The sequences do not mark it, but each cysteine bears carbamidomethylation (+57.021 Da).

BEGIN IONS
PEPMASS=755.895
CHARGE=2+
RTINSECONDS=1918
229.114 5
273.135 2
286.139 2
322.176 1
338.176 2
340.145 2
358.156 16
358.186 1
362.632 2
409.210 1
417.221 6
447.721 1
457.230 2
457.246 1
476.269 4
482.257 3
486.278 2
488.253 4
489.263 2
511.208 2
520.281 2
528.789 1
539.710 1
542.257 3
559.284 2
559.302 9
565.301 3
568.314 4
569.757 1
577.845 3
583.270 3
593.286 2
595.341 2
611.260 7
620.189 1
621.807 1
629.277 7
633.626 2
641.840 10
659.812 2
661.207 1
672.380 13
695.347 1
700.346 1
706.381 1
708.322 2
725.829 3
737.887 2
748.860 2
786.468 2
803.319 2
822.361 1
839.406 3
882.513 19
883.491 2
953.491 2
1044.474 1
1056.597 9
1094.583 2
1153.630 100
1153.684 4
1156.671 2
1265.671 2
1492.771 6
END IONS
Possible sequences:
1. DLEPSSPIIAAGAGGR (confident)
Calculated mass: 1509.7787 Da
Explained intensity: 74%
Bonds covered: 8 of 15
Protein: PDZ domain family protein (CCNA_00150, A0A0H3C2W3)
Precursor neutral mass: 1509.775 Da
Interpreted peaks:
* 229.114 = b2
* 340.145 = b3-H2O
* 358.156 = b3
* 417.221 = y5
* 476.269 = y11-H2O(2+)
* 482.257 = int PSSPI
* 488.253 = y6
* 520.281 = y12-NH3(2+)
* 528.789 = y12(2+)
* 559.302 = y7
* 568.314 = y13-H2O(2+)
* 595.341 = int PSSPII
* 611.260 = b6-H2O
* 629.277 = b6
* 641.840 = y14(2+)
* 672.380 = y8
* 708.322 = b7-H2O
* 839.406 = b8
* 882.513 = y10
* 1056.597 = y12
* 1094.583 = b11
* 1153.630 = y13
* 1265.671 = y14-NH3

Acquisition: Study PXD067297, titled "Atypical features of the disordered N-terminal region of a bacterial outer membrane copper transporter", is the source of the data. Taxon: Caulobacter vibrioides NA1000. Proteolysis was carried out with trypsin. Source instrument: timsTOF Pro.